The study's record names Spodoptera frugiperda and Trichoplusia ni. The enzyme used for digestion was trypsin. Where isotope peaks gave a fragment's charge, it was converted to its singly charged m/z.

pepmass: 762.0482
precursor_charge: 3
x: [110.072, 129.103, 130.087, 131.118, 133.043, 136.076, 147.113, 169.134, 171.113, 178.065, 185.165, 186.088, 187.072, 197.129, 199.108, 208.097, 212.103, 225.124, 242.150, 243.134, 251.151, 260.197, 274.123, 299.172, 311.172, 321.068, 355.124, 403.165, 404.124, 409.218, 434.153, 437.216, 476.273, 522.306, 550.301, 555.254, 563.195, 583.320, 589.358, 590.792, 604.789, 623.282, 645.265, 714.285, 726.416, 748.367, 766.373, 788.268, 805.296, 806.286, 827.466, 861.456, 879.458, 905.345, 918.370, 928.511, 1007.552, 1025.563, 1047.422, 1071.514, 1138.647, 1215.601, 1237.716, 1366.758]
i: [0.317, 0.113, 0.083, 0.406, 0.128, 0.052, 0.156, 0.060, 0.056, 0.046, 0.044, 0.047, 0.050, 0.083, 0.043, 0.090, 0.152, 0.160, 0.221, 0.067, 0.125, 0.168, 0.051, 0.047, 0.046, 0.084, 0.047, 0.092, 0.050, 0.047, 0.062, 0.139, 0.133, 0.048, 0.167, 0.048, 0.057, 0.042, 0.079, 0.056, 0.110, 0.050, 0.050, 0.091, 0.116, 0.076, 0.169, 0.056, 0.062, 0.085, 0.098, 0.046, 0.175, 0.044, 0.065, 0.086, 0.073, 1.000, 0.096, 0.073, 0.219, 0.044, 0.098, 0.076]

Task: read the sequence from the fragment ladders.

Neutral precursor mass: 2283.123 Da, from m/z 762.0482 at charge 3+.

From a start of water plus a proton (19.018), the y ions read from the C-terminal end:
y1 147.113: +128.095 = K
y2 260.197: +113.084 = L/I
y4 476.273: +216.076 = maybe D + T, or E + S; order not shown
y5 589.358: +113.085 = L/I
y6 726.416: +137.058 = H
y7 827.466: +101.050 = T
y8 928.511: +101.045 = T
y9 1025.563: +97.052 = P
y10 1138.647: +113.084 = L/I
y11 1237.716: +99.069 = V
y12 1366.758: +129.042 = E
The gap from the last y ion to the whole peptide (MH+) is 917.37, which corresponds to residues left unassigned

b series, reading in from the N-terminus, initial value a proton (1.007):
b2 242.150: +241.143 = maybe L/I + Q; order not shown
b3 299.172: +57.022 = G
b? 645.265: +346.093 = maybe C(+57.02) + W; order not shown
b? 805.296: +160.031 = C(+57.02)
b? 1047.422: +242.126 = maybe E + L/I, or K + N; order not shown

Across the two ladders, b 805.296 to the complement of y 1366.758: 113.08 = L/I

Reading, N- to C-terminus: [gap 241.143]G[gap 346.093]C[Carbamidomethyl]LEVLPTTHL[gap 216.076]LK (unresolved stretches are given as masses). I and L are not distinguished.

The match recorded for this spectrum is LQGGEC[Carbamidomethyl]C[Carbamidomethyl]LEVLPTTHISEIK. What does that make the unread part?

- LQ: calculated 241.143, observed 241.143
- GEC[Carbamidomethyl]: calculated 346.095, observed 346.093
- SE: calculated 216.075, observed 216.076
Total: 2283.124 Da calculated, 2283.123 Da from the precursor.

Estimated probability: 0.99
Fragment annotation: 110.072 immonium H; 129.103 y1-H2O; 130.087 y1-NH3; 133.043 immonium C(cam); 147.113 y1; 171.113 int PT-CO; 186.088 int QG; 187.072 int GE; 199.108 int PT; 225.124 b2-NH3; 242.150 b2; 243.134 int LE; 251.151 int HI; 260.197 y2; 274.123 int C[Carbamidomethyl]L; 299.172 b3; 321.068 int C[Carbamidomethyl]C[Carbamidomethyl]; 403.165 int C[Carbamidomethyl]LE; 404.124 int GGEC[Carbamidomethyl]; 434.153 int C[Carbamidomethyl]C[Carbamidomethyl]L; 437.216 int PTTH; 476.273 y4; 550.301 int PTTHI; 563.195 int EC[Carbamidomethyl]C[Carbamidomethyl]L; 589.358 y5; 645.265 b6; 726.416 y6; 788.268 b7-NH3; 805.296 b7; 827.466 y7; 928.511 y8; 1007.552 y9-H2O; 1025.563 y9; 1047.422 b9; 1138.647 y10; 1237.716 y11; 1366.758 y12